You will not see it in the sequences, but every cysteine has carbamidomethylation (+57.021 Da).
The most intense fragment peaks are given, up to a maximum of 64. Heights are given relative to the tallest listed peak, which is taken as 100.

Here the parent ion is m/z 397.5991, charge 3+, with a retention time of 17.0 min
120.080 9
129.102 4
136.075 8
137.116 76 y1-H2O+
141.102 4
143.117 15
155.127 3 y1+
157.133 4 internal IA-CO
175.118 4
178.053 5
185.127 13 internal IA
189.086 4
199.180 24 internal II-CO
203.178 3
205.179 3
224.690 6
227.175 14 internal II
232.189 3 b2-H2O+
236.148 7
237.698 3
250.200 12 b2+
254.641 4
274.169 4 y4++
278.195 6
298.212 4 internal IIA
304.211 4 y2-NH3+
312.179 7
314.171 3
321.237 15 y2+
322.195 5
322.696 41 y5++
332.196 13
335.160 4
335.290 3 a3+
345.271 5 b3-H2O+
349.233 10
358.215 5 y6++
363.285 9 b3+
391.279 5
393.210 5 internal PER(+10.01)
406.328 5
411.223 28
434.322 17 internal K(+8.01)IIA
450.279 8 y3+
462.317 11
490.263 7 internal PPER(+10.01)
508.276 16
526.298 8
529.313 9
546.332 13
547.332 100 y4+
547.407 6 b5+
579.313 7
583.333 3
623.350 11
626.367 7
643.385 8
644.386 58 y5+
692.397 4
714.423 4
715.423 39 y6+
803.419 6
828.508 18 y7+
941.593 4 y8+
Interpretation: IK(+8.01)IIAPPER(+10.01)K(+8.01), 99%
Elemental formula: C36[13C]18H97N7[15N]8O13
Calculated mass: 1189.7757 Da
Error: -0.2 ppm
Bonds covered: 8 of 9
Order not shown by the fragments: I1-K2

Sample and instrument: The sample material stems from Homo sapiens. Sample details: strain: PC-3; material: cells; extract: streptavidin pull-down of APEX-biotinylated proteins; silac mix: light empty-vector APEX control and heavy APEX-G3BP1. Digestion of the proteins employed trypsin. Instrument: Orbitrap Fusion Lumos, HCD.